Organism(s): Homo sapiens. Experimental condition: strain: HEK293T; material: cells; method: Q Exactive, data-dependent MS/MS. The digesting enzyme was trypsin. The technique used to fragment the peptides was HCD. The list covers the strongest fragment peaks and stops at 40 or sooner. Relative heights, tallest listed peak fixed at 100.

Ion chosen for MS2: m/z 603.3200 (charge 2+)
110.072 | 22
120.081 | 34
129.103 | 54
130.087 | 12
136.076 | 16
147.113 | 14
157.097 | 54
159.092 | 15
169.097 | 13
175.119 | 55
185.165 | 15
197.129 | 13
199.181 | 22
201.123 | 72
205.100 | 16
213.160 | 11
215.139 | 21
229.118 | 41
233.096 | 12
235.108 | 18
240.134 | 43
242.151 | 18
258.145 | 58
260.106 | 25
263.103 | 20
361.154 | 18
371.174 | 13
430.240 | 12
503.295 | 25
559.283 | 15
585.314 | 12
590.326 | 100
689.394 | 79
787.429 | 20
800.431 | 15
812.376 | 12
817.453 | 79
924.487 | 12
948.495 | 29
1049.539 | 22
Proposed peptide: (+43.01)-LTMQVSSLQR
Est. probability: 0.99
Formula: C49H88N16O17S
Calculated mass: 1204.6234 Da
Source protein: Protein DEK (DEK, P35659)
Position in protein: 66-75
Species: Homo sapiens
Residues whose order the peaks leave open: S7-Q9
Ions assigned:
  129.103 a1
  157.097 b1
  175.119 y1
  201.123 internal SL
  205.100 internal TM-CO
  233.096 internal TM
  240.134 b2-H2O
  242.151 internal LQ
  258.145 b2
  260.106 internal MQ
  361.154 internal TMQ
  371.174 b3-H2O
  503.295 y4
  590.326 y5
  689.394 y6
  800.431 y7-NH3
  817.453 y7
  948.495 y8
  1049.539 y9